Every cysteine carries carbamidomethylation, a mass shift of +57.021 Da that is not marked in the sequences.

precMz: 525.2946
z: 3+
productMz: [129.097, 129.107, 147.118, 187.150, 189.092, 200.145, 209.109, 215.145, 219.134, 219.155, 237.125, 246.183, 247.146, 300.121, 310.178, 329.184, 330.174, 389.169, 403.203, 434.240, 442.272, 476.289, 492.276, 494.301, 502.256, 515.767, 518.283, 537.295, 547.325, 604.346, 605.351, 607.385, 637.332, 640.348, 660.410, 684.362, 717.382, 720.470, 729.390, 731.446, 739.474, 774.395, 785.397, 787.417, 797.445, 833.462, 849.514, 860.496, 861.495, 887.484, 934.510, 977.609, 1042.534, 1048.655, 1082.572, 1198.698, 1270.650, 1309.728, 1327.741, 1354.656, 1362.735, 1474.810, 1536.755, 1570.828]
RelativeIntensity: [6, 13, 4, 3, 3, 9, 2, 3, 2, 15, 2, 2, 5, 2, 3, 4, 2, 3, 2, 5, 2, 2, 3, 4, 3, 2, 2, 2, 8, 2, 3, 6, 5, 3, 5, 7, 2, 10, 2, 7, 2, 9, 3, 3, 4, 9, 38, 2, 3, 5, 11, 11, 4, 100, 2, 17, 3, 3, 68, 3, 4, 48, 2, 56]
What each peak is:
| m/z | ion |
|---|---|
| 246.183 | y(2)+ |
| 247.146 | b(2)+ |
| 492.276 | y(13)+++ |
| 729.390 | y(13)-NH3++ |
| 1198.698 | y(11)+ |
| 1309.728 | y(12)-H2O+ |
| 1327.741 | y(12)+ |
| 1474.810 | y(13)+ |
Candidate: VFEGNRPTNSIIVK
Match confidence: 90%
Other candidates: none
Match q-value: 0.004
From protein: Glucose-6-phosphate isomerase (A0A0B6VPU5)
Protein positions: 503-516
Measured neutral mass: 1572.862 Da
Residues the ladder does not order: G4-I12, V13-K14

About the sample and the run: Sample: Diplonema papillatum. Recorded for this sample: strain: ATCC 50162; material: cells; medium: ocean salt medium with 1% horse serum and 0.04% yeast extract; time: late exponential phase. Proteins were subjected to digestion with trypsin. Measurements were performed with LTQ Orbitrap Elite as the instrument. Fragment m/z values are singly charged equivalents where a charge could be assigned, and as recorded otherwise.